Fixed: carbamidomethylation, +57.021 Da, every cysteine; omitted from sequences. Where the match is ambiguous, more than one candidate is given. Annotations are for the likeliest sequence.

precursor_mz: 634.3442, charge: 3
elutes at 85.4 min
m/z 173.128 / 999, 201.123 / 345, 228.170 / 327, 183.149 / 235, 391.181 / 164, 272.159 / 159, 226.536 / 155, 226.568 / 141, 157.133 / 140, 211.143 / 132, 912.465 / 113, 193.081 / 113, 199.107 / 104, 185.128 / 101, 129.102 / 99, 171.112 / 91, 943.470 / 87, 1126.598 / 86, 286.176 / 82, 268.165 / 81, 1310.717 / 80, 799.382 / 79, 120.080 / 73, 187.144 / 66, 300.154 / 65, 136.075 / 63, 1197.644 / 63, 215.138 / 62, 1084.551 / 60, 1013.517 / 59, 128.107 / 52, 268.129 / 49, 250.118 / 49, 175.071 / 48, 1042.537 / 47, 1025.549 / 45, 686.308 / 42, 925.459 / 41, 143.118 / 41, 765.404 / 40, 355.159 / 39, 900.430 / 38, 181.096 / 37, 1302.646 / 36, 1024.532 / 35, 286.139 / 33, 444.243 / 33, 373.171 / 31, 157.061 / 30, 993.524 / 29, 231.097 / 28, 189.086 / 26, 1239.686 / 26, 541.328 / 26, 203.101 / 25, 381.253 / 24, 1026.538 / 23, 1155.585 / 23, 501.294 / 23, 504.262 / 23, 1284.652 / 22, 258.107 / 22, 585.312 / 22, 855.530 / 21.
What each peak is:
m/z 120.080: immonium F
m/z 136.075: immonium Y
m/z 173.128: a2
m/z 175.071: y2-H2O
m/z 193.081: y2
m/z 201.123: b2
m/z 268.129: PTS-H2O internal
m/z 268.165: ALT-H2O internal
m/z 272.159: b3
m/z 286.139: PTS internal
m/z 286.176: ALT internal
m/z 373.171: y4-H2O
m/z 391.181: y4
m/z 501.294: HHIL internal
m/z 504.262: y5
m/z 1155.585: y10
m/z 1284.652: b11
m/z 1302.646: y11
Peptide matches: {"SIALTIFYTHHILPTSS": 0.99}
Mods: none
Intensity explained: 43%
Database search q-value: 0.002
Precursor neutral mass: 1900.011 Da
Residues whose order the peaks leave open: S1-I2, L4-I6, Y8-H11, P14-T15

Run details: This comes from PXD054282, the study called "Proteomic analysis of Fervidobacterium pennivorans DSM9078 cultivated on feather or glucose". Sample source (organism): Fervidobacterium pennivorans DSM 9078. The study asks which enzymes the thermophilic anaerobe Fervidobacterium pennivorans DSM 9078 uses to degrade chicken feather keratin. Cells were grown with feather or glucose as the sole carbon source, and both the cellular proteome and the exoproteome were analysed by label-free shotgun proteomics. Sample details: strain: DSM 9078; genome: CP003260. The proteins were cleaved with trypsin. The instrument used was Orbitrap Exploris 480.